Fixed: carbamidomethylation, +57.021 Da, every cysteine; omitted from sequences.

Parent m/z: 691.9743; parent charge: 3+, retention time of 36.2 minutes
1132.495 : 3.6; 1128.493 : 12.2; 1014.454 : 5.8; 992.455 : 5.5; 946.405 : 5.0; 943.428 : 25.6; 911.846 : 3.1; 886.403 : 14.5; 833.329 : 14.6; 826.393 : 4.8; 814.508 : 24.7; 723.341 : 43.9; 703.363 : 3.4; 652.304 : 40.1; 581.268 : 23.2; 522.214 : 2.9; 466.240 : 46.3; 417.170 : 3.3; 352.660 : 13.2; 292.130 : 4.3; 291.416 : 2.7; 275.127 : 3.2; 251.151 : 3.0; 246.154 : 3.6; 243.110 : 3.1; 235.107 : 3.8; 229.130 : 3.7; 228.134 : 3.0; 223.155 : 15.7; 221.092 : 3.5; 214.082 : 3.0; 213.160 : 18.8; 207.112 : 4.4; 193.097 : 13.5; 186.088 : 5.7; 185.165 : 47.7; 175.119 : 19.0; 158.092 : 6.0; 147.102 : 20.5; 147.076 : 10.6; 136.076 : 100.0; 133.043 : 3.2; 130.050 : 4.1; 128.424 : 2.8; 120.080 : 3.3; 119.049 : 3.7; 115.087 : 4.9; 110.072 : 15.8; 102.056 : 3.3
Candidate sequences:
1) LVGCCNELNAGYAADGYAR 99%
Modifications: only the fixed ones
Chemical formula: C86H132N26O30S2
Theoretical neutral mass: 2072.9044 Da
Precursor error: -1.6 ppm
Bonds covered: 12 of 18
Order not fixed by the main ion series: L1-V2, G3-E7, G16-Y17
Explained peaks:
* 136.076 = Y immonium
* 185.165 = a2
* 466.240 = y4
* 723.341 = y7
* 652.304 = y6
* 943.428 = y9
* 581.268 = y5
* 175.119 = y1
* 213.160 = b2
* 833.329 = b7
* 886.403 = y8
* 193.097 = int GY-CO
* 1128.493 = y11
* 158.092 = y1-NH3
* 1014.454 = y10
* 186.088 = int NA
* 946.405 = b8
* 207.112 = int YA-CO
* 292.130 = int AGY
* 235.107 = int YA
* 229.130 = y2-NH3
* 246.154 = y2
* 221.092 = int GY
* 102.056 = E immonium
* 133.043 = C(cam) immonium
* 243.110 = int NAG
* 228.134 = int LN

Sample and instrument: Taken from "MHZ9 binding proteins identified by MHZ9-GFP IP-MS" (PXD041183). Sample origin: Oryza sativa. The sample: material: etiolated seedlings; treatment: ethylene; dose: 10 μL/L; time: 8 h ethylene, 2-day-old seedlings; extract: GFP-Trap immunoprecipitation. Cleaved with trypsin. The measurements were made on Q Exactive.